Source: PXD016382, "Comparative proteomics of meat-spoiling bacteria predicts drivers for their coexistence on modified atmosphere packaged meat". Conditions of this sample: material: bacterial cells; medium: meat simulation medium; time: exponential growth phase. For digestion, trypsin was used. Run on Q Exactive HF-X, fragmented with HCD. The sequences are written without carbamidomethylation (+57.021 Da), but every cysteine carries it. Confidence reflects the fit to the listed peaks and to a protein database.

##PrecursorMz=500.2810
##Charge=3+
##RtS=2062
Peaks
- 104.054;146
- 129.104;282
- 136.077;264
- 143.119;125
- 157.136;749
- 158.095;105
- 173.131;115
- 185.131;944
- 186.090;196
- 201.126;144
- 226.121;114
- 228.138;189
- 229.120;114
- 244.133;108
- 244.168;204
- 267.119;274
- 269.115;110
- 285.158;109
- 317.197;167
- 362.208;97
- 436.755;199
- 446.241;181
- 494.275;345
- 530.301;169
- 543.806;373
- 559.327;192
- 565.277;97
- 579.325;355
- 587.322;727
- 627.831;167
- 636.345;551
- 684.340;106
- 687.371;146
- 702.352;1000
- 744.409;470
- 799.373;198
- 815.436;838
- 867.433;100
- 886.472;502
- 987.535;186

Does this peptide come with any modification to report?
Negative.

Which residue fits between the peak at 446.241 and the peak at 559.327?
A gap of 113.086 fits leucine or isoleucine (L/I), residue mass 113.084.

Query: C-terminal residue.
R = arginine.

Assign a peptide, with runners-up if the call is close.
GGINAVDKGQLEAAR
Reliability: highly likely

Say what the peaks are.
y1-NH3 158.095, b3 228.138, int(GIN) 285.158, y3 317.197, y8 2+ 436.755, y4 446.241, prec-H2O 3+ 494.275, y10 2+ 543.806, y5 559.327, y11 2+ 579.325, y12-NH3 2+ 627.831, y12 2+ 636.345, y7 744.409, y9 987.535

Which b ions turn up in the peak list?
b3.